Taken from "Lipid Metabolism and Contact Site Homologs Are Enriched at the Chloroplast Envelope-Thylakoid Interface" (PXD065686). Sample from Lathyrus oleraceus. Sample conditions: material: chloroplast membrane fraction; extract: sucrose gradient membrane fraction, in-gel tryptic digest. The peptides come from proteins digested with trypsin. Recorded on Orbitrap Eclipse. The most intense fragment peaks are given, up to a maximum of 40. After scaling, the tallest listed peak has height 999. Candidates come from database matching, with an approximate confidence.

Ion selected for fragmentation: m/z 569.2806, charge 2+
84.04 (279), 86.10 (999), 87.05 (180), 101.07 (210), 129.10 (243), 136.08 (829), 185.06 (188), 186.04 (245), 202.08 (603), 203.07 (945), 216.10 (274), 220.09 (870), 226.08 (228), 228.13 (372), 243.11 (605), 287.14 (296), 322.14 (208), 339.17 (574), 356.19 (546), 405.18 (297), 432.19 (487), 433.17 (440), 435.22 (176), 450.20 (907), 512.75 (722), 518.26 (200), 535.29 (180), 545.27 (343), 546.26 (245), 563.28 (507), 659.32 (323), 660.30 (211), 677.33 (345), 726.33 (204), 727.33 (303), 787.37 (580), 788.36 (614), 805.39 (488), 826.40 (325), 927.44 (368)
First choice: QSAYINQINS
Estimated confidence: 0.99
Theoretical neutral mass: 1136.5462 Da | Bonds covered: 7 of 9 | Precursor neutral mass: 1136.547 Da | Order taken from the database: Q1-S2, N9-S10
Peaks accounted for:
y2: 220.09
b2: 216.10
b3: 287.14
b4: 450.20
b5: 563.28
b6: 677.33
b7: 805.39
y2-H2O: 202.08
y2-NH3: 203.07
b4-H2O: 432.19
b4-NH3: 433.17
b5-H2O: 545.27
b5-NH3: 546.26
b6-H2O: 659.32
b6-NH3: 660.30
b7-H2O: 787.37
b7-NH3: 788.36
a1: 101.07
a5: 535.29
int. IN: 228.13
int. NQ: 243.11
int. SAY: 322.14
int. INQ: 356.19
int. SAYI: 435.22
imm. Q-NH3: 84.04
imm. L/I: 86.10
imm. N: 87.05
imm. Y: 136.08